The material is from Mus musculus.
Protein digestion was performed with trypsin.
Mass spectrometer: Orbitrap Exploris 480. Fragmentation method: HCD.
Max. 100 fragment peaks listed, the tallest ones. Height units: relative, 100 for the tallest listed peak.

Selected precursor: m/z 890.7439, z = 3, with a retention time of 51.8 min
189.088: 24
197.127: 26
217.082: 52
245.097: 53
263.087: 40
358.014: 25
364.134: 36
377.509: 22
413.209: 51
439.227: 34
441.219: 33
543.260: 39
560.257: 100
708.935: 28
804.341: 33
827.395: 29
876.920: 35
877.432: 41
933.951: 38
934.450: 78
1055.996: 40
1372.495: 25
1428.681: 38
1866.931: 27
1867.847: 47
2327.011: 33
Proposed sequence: KKPSEGEEEAASAGGPQVNPM(+15.99)PVTDE (0.90)
PTMs: oxidation on M21; Calculated monoisotopic mass: 2669.2127 Da; Share of listed intensity explained: 68%; Bond coverage: 8 of 25; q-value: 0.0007; Species: Mus musculus; Observed mass: 2669.210 Da; Order taken from the database: K1-A10, A11-G15, P16-Q17, P20-M21, P22-V23, D25-E26
Explained peaks:
| m/z | ion |
|---|---|
| 189.088 | SE-CO internal |
| 197.127 | PV internal |
| 217.082 | SE internal |
| 245.097 | PM(+15.99) internal |
| 263.087 | y2 |
| 364.134 | y3 |
| 441.219 | PM(+15.99)PV internal |
| 543.260 | b10(2+) |
| 560.257 | y5 |
| 804.341 | y7 |
| 827.395 | b17(2+) |
| 876.920 | b18(2+) |
| 933.951 | b19(2+) |
| 934.450 | b19(2+)+i |
| 1055.996 | b21(2+) |
| 1428.681 | b15 |